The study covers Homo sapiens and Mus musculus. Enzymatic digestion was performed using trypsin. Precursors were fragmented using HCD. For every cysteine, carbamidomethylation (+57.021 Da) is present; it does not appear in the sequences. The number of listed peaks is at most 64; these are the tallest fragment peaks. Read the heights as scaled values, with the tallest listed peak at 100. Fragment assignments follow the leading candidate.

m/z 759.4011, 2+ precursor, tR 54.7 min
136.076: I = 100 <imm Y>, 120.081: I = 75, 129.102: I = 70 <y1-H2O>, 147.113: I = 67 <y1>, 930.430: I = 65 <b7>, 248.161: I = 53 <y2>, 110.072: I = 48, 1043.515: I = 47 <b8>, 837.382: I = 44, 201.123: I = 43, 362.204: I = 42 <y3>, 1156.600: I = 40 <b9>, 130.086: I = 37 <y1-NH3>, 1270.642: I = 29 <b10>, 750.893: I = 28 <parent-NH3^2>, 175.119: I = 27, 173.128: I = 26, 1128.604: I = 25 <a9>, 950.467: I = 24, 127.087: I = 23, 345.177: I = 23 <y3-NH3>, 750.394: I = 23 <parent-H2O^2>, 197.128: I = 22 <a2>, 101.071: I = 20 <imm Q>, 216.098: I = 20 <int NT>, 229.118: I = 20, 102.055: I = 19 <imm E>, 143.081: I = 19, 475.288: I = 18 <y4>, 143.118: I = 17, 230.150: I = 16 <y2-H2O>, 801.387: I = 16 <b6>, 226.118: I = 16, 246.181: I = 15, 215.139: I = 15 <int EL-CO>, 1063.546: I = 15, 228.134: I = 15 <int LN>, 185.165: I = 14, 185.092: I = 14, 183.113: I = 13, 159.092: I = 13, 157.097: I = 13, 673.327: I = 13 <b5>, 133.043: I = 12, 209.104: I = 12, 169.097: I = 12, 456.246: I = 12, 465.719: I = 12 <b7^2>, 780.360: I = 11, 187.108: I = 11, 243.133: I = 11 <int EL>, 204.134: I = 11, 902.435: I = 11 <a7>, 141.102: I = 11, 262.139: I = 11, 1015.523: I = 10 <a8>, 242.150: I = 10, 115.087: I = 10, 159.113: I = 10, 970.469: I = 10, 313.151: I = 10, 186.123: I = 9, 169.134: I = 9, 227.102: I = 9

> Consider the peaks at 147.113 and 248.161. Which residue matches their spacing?
The gap amounts to 101.048; the matching residue is threonine (T) at residue mass 101.048.

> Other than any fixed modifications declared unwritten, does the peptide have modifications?
Yes. To be listed: cyclisation to pyroglutamate on the N-terminus.

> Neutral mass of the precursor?
1516.788 Da, which is the difference m/z − 1.00728 multiplied by 2.

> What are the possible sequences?
[Gln->pyro-Glu]-QLREYQELLNTK (prob. 0.99)

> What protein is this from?
Keratin, type II cytoskeletal 7 (Krt7, Q9DCV7, Mus musculus), residues 365 to 376.

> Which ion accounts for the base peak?
The ion at m/z 136.076 is imm Y, corresponding to the immonium ion of tyrosine.

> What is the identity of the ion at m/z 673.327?
The signal at m/z 673.327 corresponds to b5, namely the first 5 residues (QLREY), charge 1+.

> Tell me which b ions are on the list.
b5, b6, b7, b8, b9 and b10.